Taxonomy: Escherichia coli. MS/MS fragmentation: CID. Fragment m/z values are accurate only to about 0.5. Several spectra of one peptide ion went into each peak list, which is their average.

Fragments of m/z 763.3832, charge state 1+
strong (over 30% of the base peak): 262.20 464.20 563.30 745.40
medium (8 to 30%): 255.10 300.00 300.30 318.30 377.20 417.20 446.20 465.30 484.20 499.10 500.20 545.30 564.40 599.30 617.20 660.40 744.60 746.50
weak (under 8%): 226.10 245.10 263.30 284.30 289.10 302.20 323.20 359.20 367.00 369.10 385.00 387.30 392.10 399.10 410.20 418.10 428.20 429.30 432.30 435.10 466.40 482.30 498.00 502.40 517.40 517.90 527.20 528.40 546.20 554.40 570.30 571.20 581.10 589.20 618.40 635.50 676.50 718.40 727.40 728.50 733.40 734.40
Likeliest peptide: SLVSDDK [secure, 99%]
Modified residues: none; Theoretical neutral mass: 762.3759 Da; Explained intensity: 56%; Cleavages seen: 5 of 6; Residues the ladder does not order: S1-L2
Annotated peaks:
  464.20 y4
  563.30 y5
  745.40 p-H2O
  262.20 y2
  377.20 y3
  617.20 b6
  599.30 b6-H2O
  465.30 y4 M+1
  446.20 y4-H2O
  545.30 y5-H2O
  564.40 y5 M+1
  484.20 b5-H2O
  300.30 b3
  546.20 y5-H2O M+1